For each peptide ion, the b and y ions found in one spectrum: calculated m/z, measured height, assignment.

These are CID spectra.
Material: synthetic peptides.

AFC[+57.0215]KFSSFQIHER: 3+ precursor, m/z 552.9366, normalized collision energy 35
175.119/192 y1
219.113/195 b2
221.114/99 y3(2+)
254.123/25 b4(2+)
277.656/104 y4(2+)
304.162/222 y2
327.657/50 b5(2+)
341.685/36 y5(2+)
371.173/19 b6(2+)
379.143/240 b3
414.689/31 b7(2+)
415.219/188 y6(2+)
441.220/875 y3
458.735/161 y7(2+)
488.223/139 b8(2+)
502.251/302 y8(2+)
507.238/129 b4
552.253/2 b9(2+)
554.305/4 y4
575.786/569 y9(2+)
608.795/32 b10(2+)
639.833/584 y10(2+)
654.307/137 b5
682.363/448 y5
719.848/999 y11(2+)
741.339/178 b6
741.845/178 b12(2+)
793.383/110 y12(2+)
828.371/178 b7
829.432/175 y6
916.464/39 y7
975.439/122 b8
1003.496/53 y8
1103.498/119 b9
1150.564/63 y9
1216.582/44 b10

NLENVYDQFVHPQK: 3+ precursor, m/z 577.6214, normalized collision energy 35
228.134/254 b2
255.145/5 y4(2+)
275.171/4 y2
304.679/4 y5(2+)
357.177/93 b3
372.224/71 y3
378.214/6 y6(2+)
442.243/40 y7(2+)
471.220/17 b4
499.756/46 y8(2+)
509.283/53 y4
570.288/45 b5
581.288/42 y9(2+)
608.352/26 y5
630.822/140 y10(2+)
680.320/12 b11(2+)
687.844/999 y11(2+)
733.352/11 b6
755.420/35 y6
792.876/18 b13(2+)
808.907/194 y13(2+)
848.378/11 b7
883.478/14 y7
976.437/6 b8
998.505/9 y8
1123.505/1 b9
1161.569/8 y9
1260.637/1 y10
1359.633/1 b11

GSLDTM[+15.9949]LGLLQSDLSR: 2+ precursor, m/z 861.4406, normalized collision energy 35
258.145/2 b3
262.151/41 y2
373.172/20 b4
375.235/103 y3
466.264/1 y8(2+)
474.219/32 b5
490.262/123 y4
551.317/6 y10(2+)
577.294/490 y5
621.255/63 b6
624.834/10 y11(2+)
675.358/102 y12(2+)
705.353/717 y6
732.872/38 y13(2+)
734.339/186 b7
789.414/90 y14(2+)
791.360/72 b8
818.437/833 y7
904.444/197 b9
931.521/239 y8
988.542/999 y9
1017.529/226 b10
1101.626/386 y10
1145.587/190 b11
1232.619/54 b12
1248.662/132 y11
1347.646/60 b13
1349.709/88 y12
1460.730/54 b14
1464.736/33 y13
1547.762/32 b15
1577.820/2 y14

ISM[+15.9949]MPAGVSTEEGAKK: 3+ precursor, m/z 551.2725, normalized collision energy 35
201.123/52 b2
202.137/6 y4(2+)
275.208/11 y2
331.179/19 y6(2+)
346.245/24 y3
348.159/48 b3
381.703/16 y7(2+)
403.266/49 y4
425.219/37 y8(2+)
474.753/49 y9(2+)
479.199/58 b4
503.264/56 y10(2+)
532.309/162 y5
538.783/389 y11(2+)
576.252/28 b5
587.309/378 y12(2+)
652.829/426 y13(2+)
661.352/49 y6
704.311/49 b7
726.347/999 y14(2+)
753.352/56 b15(2+)
762.399/250 y7
769.863/776 y15(2+)
803.379/13 b8
849.431/29 y8
890.411/108 b9
948.500/6 y9
1005.521/17 y10
1173.611/2 y12
1306.565/1 b13
1377.603/3 b14

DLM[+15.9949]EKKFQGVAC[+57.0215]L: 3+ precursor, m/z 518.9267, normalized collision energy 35
229.118/19 b2
292.133/37 y2
317.149/2 b5(2+)
363.170/23 y3
376.154/13 b3
381.197/3 b6(2+)
454.731/7 b7(2+)
462.238/44 y4
505.196/27 b4
518.760/1 b8(2+)
519.260/1 y5
525.792/3 y9(2+)
547.271/5 b9(2+)
590.313/9 y10(2+)
596.805/61 b10(2+)
632.324/197 b11(2+)
633.291/172 b5
647.318/11 y6
663.831/71 y11(2+)
712.339/999 b12(2+)
720.373/4 y12(2+)
761.386/3 b6
794.387/4 y7
908.455/2 b7
922.482/2 y8
1036.513/1 b8
1050.576/1 y9
1093.535/1 b9
1179.619/1 y10
1192.603/1 b10
1263.640/1 b11

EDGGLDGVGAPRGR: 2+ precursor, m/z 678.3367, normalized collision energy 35
232.140/11 y2
245.077/1 b2
302.098/1 b3
356.714/3 y7(2+)
359.120/4 b4
385.225/736 y8(2+)
388.242/1 y3
472.204/5 b5
485.294/24 y4
499.281/10 y10(2+)
556.302/999 y12(2+)
556.331/999 y5
562.770/10 b12(2+)
587.231/44 b6
591.281/4 b13(2+)
613.815/114 y13(2+)
644.252/5 b7
712.421/5 y7
743.321/5 b8
769.443/138 y8
800.342/3 b9
871.379/6 b10
884.470/5 y9
968.432/1 b11
997.554/1 y10
1054.575/2 y11
1111.597/2 y12
1124.533/7 b12
1181.555/8 b13
1226.624/5 y13

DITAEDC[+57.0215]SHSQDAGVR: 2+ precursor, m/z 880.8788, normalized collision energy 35
274.187/15 y2
330.166/12 b3
331.209/45 y3
402.246/987 y4
435.215/2 y8(2+)
515.201/10 b9(2+)
517.273/261 y5
530.246/13 b5
645.273/34 b6
645.331/34 y6
680.260/10 b12(2+)
744.289/5 b14(2+)
805.303/33 b7
892.335/7 b8
1029.394/62 b9
1116.426/59 b10
1116.485/59 y10
1244.485/200 b11
1359.512/999 b12
1360.555/229 y12
1430.549/140 b13
1431.592/31 y13
1487.570/51 b14
1586.639/130 b15